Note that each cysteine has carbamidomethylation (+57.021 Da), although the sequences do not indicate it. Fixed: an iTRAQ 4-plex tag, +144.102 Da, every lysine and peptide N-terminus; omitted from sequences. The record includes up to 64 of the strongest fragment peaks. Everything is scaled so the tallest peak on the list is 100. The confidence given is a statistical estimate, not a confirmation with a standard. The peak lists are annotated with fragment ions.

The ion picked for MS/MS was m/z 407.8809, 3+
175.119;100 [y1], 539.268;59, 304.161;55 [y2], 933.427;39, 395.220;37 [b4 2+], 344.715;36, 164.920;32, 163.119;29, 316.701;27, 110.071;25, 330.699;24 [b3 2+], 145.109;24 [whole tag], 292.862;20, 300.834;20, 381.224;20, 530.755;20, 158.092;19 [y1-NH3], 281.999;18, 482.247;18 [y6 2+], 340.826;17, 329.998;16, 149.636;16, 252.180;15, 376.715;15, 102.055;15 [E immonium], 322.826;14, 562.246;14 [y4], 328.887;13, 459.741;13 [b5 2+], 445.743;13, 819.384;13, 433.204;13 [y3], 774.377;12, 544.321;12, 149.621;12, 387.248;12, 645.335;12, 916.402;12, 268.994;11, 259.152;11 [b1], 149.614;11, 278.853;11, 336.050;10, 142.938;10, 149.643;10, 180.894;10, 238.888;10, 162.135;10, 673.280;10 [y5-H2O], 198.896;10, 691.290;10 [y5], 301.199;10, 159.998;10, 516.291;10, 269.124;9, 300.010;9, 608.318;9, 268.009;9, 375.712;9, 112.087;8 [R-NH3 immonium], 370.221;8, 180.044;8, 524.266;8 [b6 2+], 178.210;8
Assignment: NKEEEER
How sure: 99%
Lower-ranked matches: none found
Theoretical neutral mass: 1220.6241 Da
Matched intensity: 33%
Bond coverage: 6 of 6
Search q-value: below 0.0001
Protein match: Cilia- and flagella- associated protein 210 (Cfap210, A0JLY1)
Residues: 381-387
Organism: Mus musculus

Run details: Biological source: Mus musculus. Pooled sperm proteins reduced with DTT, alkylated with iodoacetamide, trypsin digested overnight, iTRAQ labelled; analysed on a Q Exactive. Sample details: material: sperm; itraq mix: Cmtm4 knockout and wild type. The digest was prepared with trypsin. Which instrument? Q Exactive.